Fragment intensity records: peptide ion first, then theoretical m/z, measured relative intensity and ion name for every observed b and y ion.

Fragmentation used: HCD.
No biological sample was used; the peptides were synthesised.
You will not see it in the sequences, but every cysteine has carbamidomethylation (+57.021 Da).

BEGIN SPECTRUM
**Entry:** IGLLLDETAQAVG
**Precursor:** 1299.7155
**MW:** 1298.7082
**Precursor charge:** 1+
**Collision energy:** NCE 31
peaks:
171.113 7 b2; 284.197 100 b3;
374.203 6 y4; 397.281 72 b4;
510.365 20 b5; 625.392 21 b6;
754.435 24 b7; 855.482 17 b8;
926.519 32 b9; 1054.578 39 b10;
1125.615 33 b11
END SPECTRUM

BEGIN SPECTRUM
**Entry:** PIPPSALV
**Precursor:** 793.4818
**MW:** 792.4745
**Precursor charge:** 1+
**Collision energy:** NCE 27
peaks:
211.144 2 b2; 308.197 1 b3;
486.292 2 y5; 563.319 2 b6;
583.345 100 y6; 676.403 3 b7
END SPECTRUM

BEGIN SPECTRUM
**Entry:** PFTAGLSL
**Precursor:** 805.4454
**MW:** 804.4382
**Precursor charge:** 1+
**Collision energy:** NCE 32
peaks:
219.134 23 y2; 245.128 71 b2;
332.218 4 y3; 346.176 100 b3;
417.213 30 b4; 460.277 9 y5;
474.235 59 b5; 587.319 53 b6;
674.351 22 b7; 708.393 3 y7
END SPECTRUM

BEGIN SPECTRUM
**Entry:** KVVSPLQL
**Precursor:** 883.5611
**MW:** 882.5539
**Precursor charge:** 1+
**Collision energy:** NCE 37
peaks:
228.171 46 b2; 260.160 100 y2;
327.239 19 b3; 373.245 21 y3;
414.271 56 b4; 470.297 96 y4;
557.329 35 y5; 624.408 12 b6
END SPECTRUM

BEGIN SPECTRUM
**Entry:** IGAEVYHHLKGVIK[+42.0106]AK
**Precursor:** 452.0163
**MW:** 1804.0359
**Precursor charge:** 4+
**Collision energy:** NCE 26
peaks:
147.113 1 y1; 171.113 4 b2;
218.150 1 y2; 388.255 3 y3;
393.266 3 y7^2+; 445.935 1 y11^3+;
449.808 2 y8^2+; 478.958 5 y12^3+;
501.340 4 y4; 518.337 7 y9^2+;
521.972 8 y13^3+; 545.651 18 y14^3+;
564.658 100 y15^3+; 586.867 11 y10^2+;
657.429 10 y6; 668.398 25 y11^2+;
717.933 19 y12^2+; 782.454 17 y13^2+;
785.524 3 y7; 898.608 2 y8;
907.442 2 b8; 1035.667 2 y9
END SPECTRUM

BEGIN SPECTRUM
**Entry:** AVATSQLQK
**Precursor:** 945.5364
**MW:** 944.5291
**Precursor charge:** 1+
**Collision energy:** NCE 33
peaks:
147.113 14 y1; 171.113 34 b2;
242.150 87 b3; 275.171 48 y2;
343.198 57 b4; 388.255 100 y3;
430.230 48 b5; 516.314 44 y4;
558.288 73 b6; 603.346 81 y5;
671.372 75 b7; 704.394 65 y6;
775.431 81 y7; 799.431 11 b8;
874.499 11 y8
END SPECTRUM

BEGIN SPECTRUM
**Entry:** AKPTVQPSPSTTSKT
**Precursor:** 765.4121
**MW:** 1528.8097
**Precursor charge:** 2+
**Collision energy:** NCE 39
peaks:
200.139 30 b2; 248.160 31 y2;
297.192 5 b3; 335.193 16 y3;
361.190 2 y7^2+; 398.240 18 b4;
436.240 22 y4; 497.308 4 b5;
537.288 15 y5; 624.320 5 y6;
625.367 7 b6; 665.846 6 y13^2+;
721.373 70 y7; 808.405 16 y8;
905.457 100 y9; 1033.516 6 y10;
1132.584 10 y11; 1195.632 2 b12;
1233.632 7 y12; 1330.685 15 y13
END SPECTRUM

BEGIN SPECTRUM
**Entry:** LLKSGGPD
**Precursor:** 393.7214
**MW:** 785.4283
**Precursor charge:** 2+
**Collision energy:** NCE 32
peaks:
227.175 5 b2; 231.098 45 y2;
288.119 17 y3; 345.140 7 y4;
432.173 18 y5; 556.345 17 b6;
560.267 100 y6; 673.352 52 y7
END SPECTRUM

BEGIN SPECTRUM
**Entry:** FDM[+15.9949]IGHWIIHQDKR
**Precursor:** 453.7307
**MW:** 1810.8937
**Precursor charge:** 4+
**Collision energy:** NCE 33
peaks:
175.119 35 y1; 263.103 9 b2;
266.152 2 y6^3+; 273.653 2 y4^2+;
303.214 100 y2; 342.183 27 y5^2+;
359.155 2 b6^2+; 398.725 12 y6^2+;
410.138 5 b3; 411.560 9 y9^3+;
418.241 13 y3; 430.567 13 y10^3+;
452.195 2 b7^2+; 455.267 8 y7^2+;
468.262 13 y11^3+; 517.273 9 y12^3+;
546.299 41 y4; 548.307 28 y8^2+;
555.616 16 y13^3+; 616.836 15 y9^2+;
645.347 43 y10^2+; 683.358 45 y5;
701.889 22 y11^2+; 717.302 3 b6;
796.442 26 y6; 903.382 1 b7;
909.526 15 y7; 1016.466 2 b8;
1095.606 14 y8
END SPECTRUM

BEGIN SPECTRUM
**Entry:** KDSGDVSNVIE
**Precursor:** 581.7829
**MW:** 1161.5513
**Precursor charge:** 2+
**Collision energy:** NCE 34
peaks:
148.060 73 y1; 244.129 10 b2;
261.145 76 y2; 301.643 4 b6^2+;
331.161 5 b3; 345.159 3 b7^2+;
388.183 2 b4; 402.180 5 b8^2+;
451.714 8 b9^2+; 503.210 27 b5;
602.278 30 b6; 689.310 13 b7;
803.353 100 b8; 902.421 85 b9;
1015.505 6 b10
END SPECTRUM

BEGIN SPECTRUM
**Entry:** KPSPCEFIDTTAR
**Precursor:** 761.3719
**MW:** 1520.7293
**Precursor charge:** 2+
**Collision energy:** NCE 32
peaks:
175.119 47 y1; 226.155 58 b2;
313.187 21 b3; 448.251 48 y4;
605.282 100 y10^2+; 648.798 26 y11^2+;
676.362 15 y6; 697.324 33 y12^2+;
823.431 32 y7; 952.473 24 y8;
1074.492 21 b9; 1112.504 16 y9;
1209.557 85 y10; 1296.589 82 y11;
1393.642 46 y12
END SPECTRUM

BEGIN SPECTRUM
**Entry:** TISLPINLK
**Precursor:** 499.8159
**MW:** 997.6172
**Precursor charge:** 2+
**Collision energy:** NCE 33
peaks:
147.113 3 y1; 215.139 34 b2;
260.197 3 y2; 292.692 4 y5^2+;
302.171 11 b3; 374.240 22 y3;
487.324 4 y4; 584.377 100 y5;
697.461 10 y6; 784.493 100 y7;
897.577 1 y8
END SPECTRUM

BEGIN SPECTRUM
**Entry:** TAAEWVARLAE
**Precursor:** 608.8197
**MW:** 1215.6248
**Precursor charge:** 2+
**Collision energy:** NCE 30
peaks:
148.060 9 y1; 173.092 41 b2;
244.129 26 b3; 373.172 12 b4;
488.283 100 y4; 559.251 3 b5;
729.357 5 b7; 885.458 5 b8;
973.510 65 y8; 1044.547 61 y9
END SPECTRUM

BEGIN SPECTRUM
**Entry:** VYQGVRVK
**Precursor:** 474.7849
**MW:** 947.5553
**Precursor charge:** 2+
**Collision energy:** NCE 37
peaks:
147.113 13 y1; 246.181 3 y2;
263.139 8 b2; 343.719 2 y6^2+;
402.282 7 y3; 425.251 2 y7^2+;
501.351 5 y4; 558.372 81 y5;
686.431 100 y6; 703.389 3 b6;
849.494 38 y7
END SPECTRUM